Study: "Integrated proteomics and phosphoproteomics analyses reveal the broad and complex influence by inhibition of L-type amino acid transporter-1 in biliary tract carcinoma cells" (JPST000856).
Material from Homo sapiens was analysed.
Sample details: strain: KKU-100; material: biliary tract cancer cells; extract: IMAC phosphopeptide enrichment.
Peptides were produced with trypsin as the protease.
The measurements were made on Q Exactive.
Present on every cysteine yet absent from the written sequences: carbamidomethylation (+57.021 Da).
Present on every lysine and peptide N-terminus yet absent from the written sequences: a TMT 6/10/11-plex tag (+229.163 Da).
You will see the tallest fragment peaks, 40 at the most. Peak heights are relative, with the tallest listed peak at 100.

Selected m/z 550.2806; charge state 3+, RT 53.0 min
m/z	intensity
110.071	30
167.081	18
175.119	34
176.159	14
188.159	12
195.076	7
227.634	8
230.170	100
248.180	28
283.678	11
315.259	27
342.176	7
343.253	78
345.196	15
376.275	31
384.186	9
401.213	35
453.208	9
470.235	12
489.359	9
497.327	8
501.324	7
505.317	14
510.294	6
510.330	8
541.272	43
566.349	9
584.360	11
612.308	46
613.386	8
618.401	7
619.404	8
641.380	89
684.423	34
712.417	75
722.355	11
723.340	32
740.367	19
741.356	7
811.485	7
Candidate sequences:
1. LPGSGAVQAAS[+79.9663]PER (prob. 0.99)
Mass error: +0.9 ppm; Protein match: Threonylcarbamoyl-AMP synthase (YRDC, Q86U90); Protein's organism: Homo sapiens; Measured neutral mass: 1647.820 Da
Explained peaks: whole tag (230.170), b5 (641.380), b1 (343.253), b6 (712.417), y6-H3PO4 (612.308), y5-H3PO4 (541.272), y3 (401.213), a6 (684.423), y1 (175.119), a1 (315.259), y7-H3PO4 (740.367), y4-H3PO4 (470.235), b4 (584.360), y3-NH3 (384.186), b4-H2O (566.349), b3 (497.327), a5 (613.386), b7 (811.485)